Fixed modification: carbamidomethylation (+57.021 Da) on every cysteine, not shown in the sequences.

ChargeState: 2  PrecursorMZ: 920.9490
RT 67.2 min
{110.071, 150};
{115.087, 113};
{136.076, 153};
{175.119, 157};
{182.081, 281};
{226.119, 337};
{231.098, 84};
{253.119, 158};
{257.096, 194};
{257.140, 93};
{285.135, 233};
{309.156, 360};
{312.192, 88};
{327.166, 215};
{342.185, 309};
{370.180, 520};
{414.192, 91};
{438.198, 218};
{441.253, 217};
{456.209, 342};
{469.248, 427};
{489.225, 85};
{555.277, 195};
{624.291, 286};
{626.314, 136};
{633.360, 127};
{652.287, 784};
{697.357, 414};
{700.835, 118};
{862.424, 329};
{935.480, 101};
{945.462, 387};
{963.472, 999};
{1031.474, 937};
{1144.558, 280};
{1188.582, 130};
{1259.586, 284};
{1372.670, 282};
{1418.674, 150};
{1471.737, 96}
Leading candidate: HFFGYPITPQTEVAAY (very strong)
Chemical formula: C89H121N19O24; Bond coverage: 9 of 15; Neutral mass: 1839.883 Da
Peak labels:
{110.071, 150} "imm H";
{115.087, 113} "?";
{136.076, 153} "imm Y";
{175.119, 157} "?";
{182.081, 281} "y1";
{226.119, 337} "?";
{231.098, 84} "?";
{253.119, 158} "y2";
{257.096, 194} "?";
{257.140, 93} "a2";
{285.135, 233} "b2";
{309.156, 360} "TPQ-H2O internal";
{312.192, 88} "PIT internal";
{327.166, 215} "TPQ internal";
{342.185, 309} "?";
{370.180, 520} "?";
{414.192, 91} "b3-H2O";
{438.198, 218} "?";
{441.253, 217} "?";
{456.209, 342} "PQTE internal";
{469.248, 427} "?";
{489.225, 85} "b4";
{555.277, 195} "PQTEV internal";
{624.291, 286} "a5";
{626.314, 136} "PQTEVA internal";
{633.360, 127} "?";
{652.287, 784} "b5";
{697.357, 414} "?";
{700.835, 118} "b12-H2O++";
{862.424, 329} "b7";
{935.480, 101} "a8";
{945.462, 387} "b8-H2O";
{963.472, 999} "b8";
{1031.474, 937} "?";
{1144.558, 280} "?";
{1188.582, 130} "b10";
{1259.586, 284} "?";
{1372.670, 282} "?";
{1418.674, 150} "b12";
{1471.737, 96} "?"

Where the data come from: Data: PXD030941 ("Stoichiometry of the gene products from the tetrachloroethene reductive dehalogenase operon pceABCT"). The material is from Dehalobacter restrictus. Cleaved with trypsin. Measured on Orbitrap Exploris 480 (HCD).